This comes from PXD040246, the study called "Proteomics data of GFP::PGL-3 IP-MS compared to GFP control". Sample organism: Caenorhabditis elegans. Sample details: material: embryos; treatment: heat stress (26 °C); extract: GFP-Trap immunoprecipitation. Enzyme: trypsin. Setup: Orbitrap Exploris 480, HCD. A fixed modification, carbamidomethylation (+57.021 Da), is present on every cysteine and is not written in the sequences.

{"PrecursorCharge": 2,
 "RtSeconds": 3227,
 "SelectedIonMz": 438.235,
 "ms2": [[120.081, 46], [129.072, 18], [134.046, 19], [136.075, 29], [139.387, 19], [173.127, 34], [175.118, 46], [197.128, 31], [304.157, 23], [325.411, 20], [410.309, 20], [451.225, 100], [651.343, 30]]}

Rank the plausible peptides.
[Gln->pyro-Glu]-QLSLFER
Confidence: very high, 98%

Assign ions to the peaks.
m/z 175.118: y1
m/z 304.157: y2
m/z 451.225: y3
m/z 651.343: y5
m/z 197.128: a2
m/z 120.081: immonium F

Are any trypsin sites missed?
There are none.